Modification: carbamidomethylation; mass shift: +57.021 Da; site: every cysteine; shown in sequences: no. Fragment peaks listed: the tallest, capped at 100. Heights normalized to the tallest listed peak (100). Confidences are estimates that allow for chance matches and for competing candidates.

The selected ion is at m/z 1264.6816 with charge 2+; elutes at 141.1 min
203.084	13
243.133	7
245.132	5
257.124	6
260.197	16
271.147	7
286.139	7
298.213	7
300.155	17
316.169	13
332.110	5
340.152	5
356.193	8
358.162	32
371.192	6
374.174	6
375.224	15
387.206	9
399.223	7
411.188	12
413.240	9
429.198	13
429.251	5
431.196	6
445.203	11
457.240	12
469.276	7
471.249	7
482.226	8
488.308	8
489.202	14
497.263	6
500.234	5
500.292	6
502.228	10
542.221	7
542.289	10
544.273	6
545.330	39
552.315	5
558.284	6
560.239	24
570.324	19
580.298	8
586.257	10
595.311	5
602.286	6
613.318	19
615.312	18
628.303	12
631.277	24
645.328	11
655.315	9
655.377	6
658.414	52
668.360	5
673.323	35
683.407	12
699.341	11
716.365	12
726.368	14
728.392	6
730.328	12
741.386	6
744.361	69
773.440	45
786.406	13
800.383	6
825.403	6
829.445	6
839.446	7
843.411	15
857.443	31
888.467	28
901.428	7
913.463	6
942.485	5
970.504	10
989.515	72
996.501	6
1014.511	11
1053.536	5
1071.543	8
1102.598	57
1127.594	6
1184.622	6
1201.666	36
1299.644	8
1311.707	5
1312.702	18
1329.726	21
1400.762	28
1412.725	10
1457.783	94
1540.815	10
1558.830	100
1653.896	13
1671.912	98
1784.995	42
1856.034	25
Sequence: AMLEDLAILTGAQVITDDLGLDLK - 0.99
PTMs: none | Formula: C111H190N26O38S | Error: +1.2 ppm | Share of listed intensity explained: 71% | Cleavages seen: 20 of 23 | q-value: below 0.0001 | Measured neutral mass: 2527.349 Da | Stretches of unproven order: A1-M2, E4-D5, L23-K24
Peak assignments: y2 (260.197), y3 (375.224), y4 (488.308), y5 (545.330), y6 (658.414), y7 (773.440), y8 (888.467), y9 (989.515), y10 (1102.598), y11 (1201.666), y12 (1329.726), y13 (1400.762), y14 (1457.783), y15 (1558.830), y16 (1671.912), y17 (1784.995), y18 (1856.034), b2 (203.084), b3 (316.169), b5 (560.239), b6 (673.323), b7 (744.361), b8 (857.443), y12-H2O (1311.707), y12-NH3 (1312.702), y15-H2O (1540.815), y16-H2O (1653.896), b6-H2O (655.315), a6 (645.328), a7 (716.365), a8 (829.445), internal LE (243.133), internal ML (245.132), internal GAQ (257.124), internal DLG (286.139), internal LAI (298.213), internal DLA (300.155), internal TDD (332.110), internal LED-H2O (340.152), internal GAQV (356.193), internal LED (358.162), internal MLE (374.174), internal DLGL (399.223), internal DLAI (413.240), internal EDLA (429.198), internal MLED (489.202)

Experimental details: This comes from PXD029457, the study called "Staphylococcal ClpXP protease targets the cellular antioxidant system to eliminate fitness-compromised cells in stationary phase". Taxon: Staphylococcus aureus. Protease used: trypsin. Run on Orbitrap Fusion Lumos.